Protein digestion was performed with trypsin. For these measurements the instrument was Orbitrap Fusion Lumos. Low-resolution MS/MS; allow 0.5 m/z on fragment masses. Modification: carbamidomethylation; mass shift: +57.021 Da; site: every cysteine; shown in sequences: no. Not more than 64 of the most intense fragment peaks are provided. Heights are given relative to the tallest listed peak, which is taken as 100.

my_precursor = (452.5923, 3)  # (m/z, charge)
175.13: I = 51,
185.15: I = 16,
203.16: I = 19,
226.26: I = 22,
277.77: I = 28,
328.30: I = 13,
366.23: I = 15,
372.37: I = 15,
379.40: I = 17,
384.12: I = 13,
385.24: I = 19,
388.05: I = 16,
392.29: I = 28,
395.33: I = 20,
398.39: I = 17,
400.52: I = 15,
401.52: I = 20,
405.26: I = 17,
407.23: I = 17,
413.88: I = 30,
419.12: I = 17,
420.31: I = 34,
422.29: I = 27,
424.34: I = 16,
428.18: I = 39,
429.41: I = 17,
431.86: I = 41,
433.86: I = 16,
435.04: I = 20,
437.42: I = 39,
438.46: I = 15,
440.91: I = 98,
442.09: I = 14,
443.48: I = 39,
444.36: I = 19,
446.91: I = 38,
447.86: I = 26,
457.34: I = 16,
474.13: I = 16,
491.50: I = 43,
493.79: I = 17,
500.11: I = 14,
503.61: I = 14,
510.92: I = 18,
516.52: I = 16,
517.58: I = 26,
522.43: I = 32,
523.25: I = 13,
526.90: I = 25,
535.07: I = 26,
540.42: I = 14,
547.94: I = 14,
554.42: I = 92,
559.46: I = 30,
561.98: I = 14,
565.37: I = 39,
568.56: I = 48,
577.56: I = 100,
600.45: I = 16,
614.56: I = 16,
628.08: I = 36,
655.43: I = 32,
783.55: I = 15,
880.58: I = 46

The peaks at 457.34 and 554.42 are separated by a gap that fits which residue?
With a residue mass of 97.05, proline (P) matches the gap of 97.08.

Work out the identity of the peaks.
y1 at 175.13 | y4 at 457.34 | y5 at 554.42 | y6 at 655.43 | y7 at 783.55 | y7^2 at 392.29 | y8 at 880.58 | y8^2 at 440.91 | y9^2 at 491.50 | y10^2 at 526.90 | y11^2 at 577.56 | y12^2 at 628.08 | b2 at 203.16 | b2-H2O at 185.15 | y6^2 or y9^3 at 328.30 | p-H2O^3 at 446.91

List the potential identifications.
TTTATPKTPGPKR
Posterior probability: 99%

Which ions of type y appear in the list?
y1, y4, y5, y6, y7, y8, y9, y10, y11 and y12.